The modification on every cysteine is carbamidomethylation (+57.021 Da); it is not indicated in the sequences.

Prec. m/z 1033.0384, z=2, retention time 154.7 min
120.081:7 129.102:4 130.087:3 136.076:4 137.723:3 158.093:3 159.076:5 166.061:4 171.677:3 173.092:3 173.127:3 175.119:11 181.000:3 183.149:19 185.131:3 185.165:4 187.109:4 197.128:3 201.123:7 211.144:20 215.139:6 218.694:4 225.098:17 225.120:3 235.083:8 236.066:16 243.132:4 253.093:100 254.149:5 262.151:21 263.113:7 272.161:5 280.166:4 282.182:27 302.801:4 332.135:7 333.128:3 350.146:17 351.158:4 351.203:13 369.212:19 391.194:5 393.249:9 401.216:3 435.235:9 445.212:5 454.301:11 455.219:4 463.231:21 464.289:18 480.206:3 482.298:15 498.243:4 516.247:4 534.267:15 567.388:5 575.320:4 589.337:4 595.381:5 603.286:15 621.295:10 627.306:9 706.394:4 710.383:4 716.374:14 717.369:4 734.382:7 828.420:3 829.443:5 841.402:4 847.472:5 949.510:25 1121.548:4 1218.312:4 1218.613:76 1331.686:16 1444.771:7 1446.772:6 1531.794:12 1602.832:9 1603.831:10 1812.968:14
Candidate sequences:
1. DHPLASLLPGDNLFAIESR - 99%
Mods: none | Formula: C92H145N25O29 | Monoisotopic mass: 2064.0640 Da | Bond coverage: 13 of 18 | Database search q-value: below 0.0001 | Protein: Bifunctional aspartokinase/homoserine dehydrogenase (metL, B4F180) | Position in protein: 760-778 | Observed mass: 2064.062 Da | Order taken from the database: D1-H2, G10-D11, N12-F14, A15-I16
Fragment matches:
120.08 imm. F
158.09 y(1)-NH3
159.08 internal-AS
173.13 internal-SL-CO
175.12 y(1)
183.15 internal-PL-CO
201.12 internal-SL
211.14 internal-PL
215.14 internal-IE-CO
225.10 a(2)
235.08 b(2)-H2O
243.13 internal-IE
253.09 b(2)
254.15 internal-LAS-H2O
262.15 y(2)
272.16 internal-LAS
282.18 internal-PLA
332.14 b(3)-H2O
350.15 b(3)
369.21 internal-PLAS
391.19 y(3)
435.24 a(4)
445.21 b(4)-H2O
463.23 b(4)
482.30 internal-PLASL
516.25 b(5)-H2O
534.27 b(5)
575.32 y(5)
595.38 internal-PLASLL
603.29 b(6)-H2O
621.30 b(6)
716.37 b(7)-H2O
734.38 b(7)
829.44 b(8)-H2O
847.47 b(8)
949.51 y(8)
1121.55 y(10)
1218.61 y(11)
1331.69 y(12)
1444.77 y(13)
1531.79 y(14)
1602.83 y(15)
1603.83 y(15) isotope
1812.97 y(17)

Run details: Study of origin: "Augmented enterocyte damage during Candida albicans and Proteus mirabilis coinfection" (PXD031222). The study's record names Candida albicans and Proteus mirabilis HI4320. Peptides were generated by digestion with trypsin. MS instrument: Q Exactive HF.